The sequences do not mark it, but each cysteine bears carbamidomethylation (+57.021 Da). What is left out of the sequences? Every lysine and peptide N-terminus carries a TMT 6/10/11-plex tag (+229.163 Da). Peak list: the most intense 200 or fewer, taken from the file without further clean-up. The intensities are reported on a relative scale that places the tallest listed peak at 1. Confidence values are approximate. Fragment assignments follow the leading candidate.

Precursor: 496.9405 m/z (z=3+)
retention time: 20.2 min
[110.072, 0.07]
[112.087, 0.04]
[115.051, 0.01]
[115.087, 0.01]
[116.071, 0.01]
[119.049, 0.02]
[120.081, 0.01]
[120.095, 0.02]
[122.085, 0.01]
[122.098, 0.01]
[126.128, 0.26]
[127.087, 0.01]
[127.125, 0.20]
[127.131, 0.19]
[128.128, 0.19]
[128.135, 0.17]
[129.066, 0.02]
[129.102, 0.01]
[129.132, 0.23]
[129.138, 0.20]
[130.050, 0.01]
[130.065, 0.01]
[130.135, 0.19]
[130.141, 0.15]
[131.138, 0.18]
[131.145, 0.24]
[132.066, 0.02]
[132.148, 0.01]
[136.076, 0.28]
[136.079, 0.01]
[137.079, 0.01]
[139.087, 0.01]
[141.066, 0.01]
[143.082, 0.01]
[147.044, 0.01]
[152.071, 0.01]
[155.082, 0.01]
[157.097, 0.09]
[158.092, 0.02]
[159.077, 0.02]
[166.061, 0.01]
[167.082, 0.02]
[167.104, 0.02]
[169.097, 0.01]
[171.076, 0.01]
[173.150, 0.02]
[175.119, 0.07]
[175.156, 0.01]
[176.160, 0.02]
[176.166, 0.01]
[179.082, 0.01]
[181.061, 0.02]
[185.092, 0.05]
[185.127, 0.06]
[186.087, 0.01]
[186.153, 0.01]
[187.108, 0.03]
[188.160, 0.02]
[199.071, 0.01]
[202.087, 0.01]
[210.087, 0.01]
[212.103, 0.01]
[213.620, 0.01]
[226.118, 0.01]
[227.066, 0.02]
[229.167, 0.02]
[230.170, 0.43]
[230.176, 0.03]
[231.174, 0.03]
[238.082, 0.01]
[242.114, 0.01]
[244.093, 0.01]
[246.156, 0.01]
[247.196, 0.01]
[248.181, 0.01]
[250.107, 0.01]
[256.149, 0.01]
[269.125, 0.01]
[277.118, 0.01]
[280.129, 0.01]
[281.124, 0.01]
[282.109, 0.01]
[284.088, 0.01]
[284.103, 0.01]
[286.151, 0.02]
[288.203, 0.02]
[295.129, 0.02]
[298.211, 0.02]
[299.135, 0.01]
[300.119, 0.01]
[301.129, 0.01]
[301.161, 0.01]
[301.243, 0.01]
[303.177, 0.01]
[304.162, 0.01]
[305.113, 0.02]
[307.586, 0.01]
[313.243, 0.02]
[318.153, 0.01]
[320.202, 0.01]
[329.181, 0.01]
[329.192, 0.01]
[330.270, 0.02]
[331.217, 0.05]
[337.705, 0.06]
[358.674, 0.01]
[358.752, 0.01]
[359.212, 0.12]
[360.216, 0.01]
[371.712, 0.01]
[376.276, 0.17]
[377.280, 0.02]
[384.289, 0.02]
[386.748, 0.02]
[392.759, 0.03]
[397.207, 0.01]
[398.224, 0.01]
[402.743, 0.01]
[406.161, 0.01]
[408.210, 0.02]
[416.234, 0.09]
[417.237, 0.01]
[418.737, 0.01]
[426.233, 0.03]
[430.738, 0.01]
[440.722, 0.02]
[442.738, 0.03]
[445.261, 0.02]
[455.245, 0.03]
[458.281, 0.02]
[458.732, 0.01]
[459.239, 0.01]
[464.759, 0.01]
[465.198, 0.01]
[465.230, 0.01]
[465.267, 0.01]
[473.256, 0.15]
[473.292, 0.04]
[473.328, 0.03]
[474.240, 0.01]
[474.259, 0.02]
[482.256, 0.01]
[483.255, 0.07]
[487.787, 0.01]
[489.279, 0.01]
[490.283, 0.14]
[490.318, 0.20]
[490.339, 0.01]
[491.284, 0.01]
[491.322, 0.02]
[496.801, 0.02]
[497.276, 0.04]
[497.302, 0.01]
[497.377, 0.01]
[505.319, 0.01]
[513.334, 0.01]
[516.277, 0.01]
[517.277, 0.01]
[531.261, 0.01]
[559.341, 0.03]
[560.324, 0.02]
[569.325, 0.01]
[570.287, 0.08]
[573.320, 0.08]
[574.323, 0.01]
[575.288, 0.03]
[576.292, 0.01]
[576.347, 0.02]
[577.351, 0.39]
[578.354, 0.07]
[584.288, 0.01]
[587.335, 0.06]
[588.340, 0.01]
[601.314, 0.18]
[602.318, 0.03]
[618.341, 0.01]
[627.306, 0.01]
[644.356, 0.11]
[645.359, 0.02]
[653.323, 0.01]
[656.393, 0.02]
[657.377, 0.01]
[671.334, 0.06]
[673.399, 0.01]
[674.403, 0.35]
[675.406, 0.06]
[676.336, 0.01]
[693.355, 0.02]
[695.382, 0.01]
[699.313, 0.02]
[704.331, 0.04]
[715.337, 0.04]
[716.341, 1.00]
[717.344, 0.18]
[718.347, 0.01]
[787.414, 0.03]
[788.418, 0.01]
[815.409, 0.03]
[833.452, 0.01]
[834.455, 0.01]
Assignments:
y1+: 376.276
y2+: 490.318
y3+: 577.351
y4+: 674.403
y4++: 337.705
b1+: 359.212
b2+: 416.234
b3+: 473.256
b4+: 601.314
b5+: 716.341
b6+: 815.409
y2-NH3+: 473.292
y3-H2O+: 559.341
y3-NH3+: 560.324
y4-H2O+: 656.393
y4-NH3+: 657.377
y4-NH3++: 329.192
b2-H2O+: 398.224
b3-H2O+: 455.245
b4-NH3+: 584.288
b5-NH3+: 699.313
a1+: 331.217
a3+: 445.261
a4+: 573.320
a6+: 787.414
internal GG: 115.051
internal PS-CO: 157.097
internal GQ-CO: 158.092
internal PS-H2O: 167.082
internal PS: 185.092
internal GQ: 186.087
internal QD: 244.093
internal PSN-H2O: 281.124
internal PSN: 299.135
intact tag: 230.170
reporter: 126.128
reporter: 127.125
reporter: 127.131
reporter: 128.128
reporter: 128.135
reporter: 129.132
reporter: 129.138
reporter: 130.135
reporter: 130.141
reporter: 131.138
reporter: 131.145
reporter isotope: 132.148
intact tag isotope: 231.174
b1+ isotope: 360.216
y1+ isotope: 377.280
b2+ isotope: 417.237
y2+ isotope: 491.322
a4+ isotope: 574.323
y3+ isotope: 578.354
b4+ isotope: 602.318
y4+ isotope: 675.406
b5+ isotope: 717.344
b5+ 2nd isotope: 718.347
a6+ isotope: 788.418
Rank 1: EGGQDVPSNK (high)
Modified residues: only the fixed ones; Molecular formula: C57[13C]8H107N15[15N]2O22; Calculated mass: 1487.7986 Da; Precursor mass error: +0.7 ppm; Explained intensity: 70%; Cleavages seen: 9 of 9; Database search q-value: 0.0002; Neutral mass: 1487.800 Da; Order taken from the database: none

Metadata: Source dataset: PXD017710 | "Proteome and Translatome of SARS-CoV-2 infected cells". Taxon: Homo sapiens. Conditions of this sample: run type: fraction series; material: cells; fraction: 1. Proteolytic enzyme: trypsin. How were the spectra acquired? On Q Exactive HF, using HCD.